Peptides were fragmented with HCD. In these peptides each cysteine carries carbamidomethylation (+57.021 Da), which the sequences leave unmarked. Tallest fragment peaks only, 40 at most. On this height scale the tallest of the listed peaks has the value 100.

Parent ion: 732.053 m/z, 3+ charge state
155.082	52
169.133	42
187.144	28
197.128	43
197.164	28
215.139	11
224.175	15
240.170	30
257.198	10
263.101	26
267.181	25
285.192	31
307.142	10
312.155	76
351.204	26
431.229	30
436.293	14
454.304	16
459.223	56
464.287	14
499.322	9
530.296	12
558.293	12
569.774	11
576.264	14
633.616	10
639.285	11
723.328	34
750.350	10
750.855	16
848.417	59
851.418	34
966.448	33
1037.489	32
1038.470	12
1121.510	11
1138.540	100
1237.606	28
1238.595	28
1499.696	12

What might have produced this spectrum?
1. [Carbamyl]-KITLPVDFVTADKFDENAK: very strong

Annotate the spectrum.
  576.264 y(5)
  723.328 y(6)
  851.418 y(7)
  966.448 y(8)
  1037.489 y(9)
  1138.540 y(10)
  569.774 y(10)++
  1237.606 y(11)
  1499.696 y(13)
  750.350 y(13)++
  848.417 y(15)++
  285.192 b(2)
  499.322 b(4)
  1121.510 y(10)-NH3
  267.181 b(2)-H2O
  257.198 a(2)
  169.133 int PV-CO
  187.144 int IT-CO
  197.128 int PV
  215.139 int IT
  263.101 int DF
  312.155 int PVD
  459.223 int PVDF
  558.293 int PVDFV
  750.855 y(13)++ iso1